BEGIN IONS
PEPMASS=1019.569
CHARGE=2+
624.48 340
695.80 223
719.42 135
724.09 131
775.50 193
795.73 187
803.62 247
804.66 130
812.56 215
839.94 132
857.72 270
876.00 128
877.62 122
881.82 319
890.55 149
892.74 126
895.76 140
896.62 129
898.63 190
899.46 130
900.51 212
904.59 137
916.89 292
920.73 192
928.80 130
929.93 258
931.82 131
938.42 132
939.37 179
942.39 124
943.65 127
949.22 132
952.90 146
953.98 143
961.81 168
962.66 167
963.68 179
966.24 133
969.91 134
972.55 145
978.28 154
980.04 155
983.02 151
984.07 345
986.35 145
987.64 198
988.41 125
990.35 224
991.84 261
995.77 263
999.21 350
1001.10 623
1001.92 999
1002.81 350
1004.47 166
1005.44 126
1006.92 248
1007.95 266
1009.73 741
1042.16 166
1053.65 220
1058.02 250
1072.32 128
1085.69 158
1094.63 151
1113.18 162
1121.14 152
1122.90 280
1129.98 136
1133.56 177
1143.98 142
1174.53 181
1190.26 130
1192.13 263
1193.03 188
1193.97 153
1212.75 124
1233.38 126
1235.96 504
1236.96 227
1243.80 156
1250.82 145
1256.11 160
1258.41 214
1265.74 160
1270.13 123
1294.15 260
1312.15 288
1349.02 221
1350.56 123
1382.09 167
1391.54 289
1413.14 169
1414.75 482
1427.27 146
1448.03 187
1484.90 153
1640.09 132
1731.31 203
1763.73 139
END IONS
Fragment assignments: {"y6+": 624.48, "y9+": 895.76, "y10+": 1009.73, "y11+": 1122.90, "y12+": 1235.96, "y13+": 1349.02, "y15+": 1640.09, "b7+": 803.62, "b8+": 916.89, "b10+": 1143.98, "b13+": 1414.75, "b8-H2O+": 898.63, "b11-H2O+": 1212.75, "b14-NH3+": 1484.90, "b7+ 13C": 804.66, "b8-H2O+ 13C": 899.46, "y12+ 13C": 1236.96}
Best match: GIEVYQILLNSLASFVGSK (0.90)
PTMs: none; Monoisotopic mass: 2037.1146 Da; Intensity explained: 22%; Measured neutral mass: 2037.123 Da

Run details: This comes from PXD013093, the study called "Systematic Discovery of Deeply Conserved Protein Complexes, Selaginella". Organism(s): Selaginella moellendorffii. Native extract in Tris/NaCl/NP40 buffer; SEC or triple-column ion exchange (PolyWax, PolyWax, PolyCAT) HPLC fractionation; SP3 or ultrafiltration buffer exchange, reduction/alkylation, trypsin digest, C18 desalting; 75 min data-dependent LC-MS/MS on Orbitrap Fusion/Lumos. Peptides were produced with trypsin as the protease. Note that the instrument was Orbitrap Fusion Lumos. Expect fragment mass errors of up to 0.5 m/z.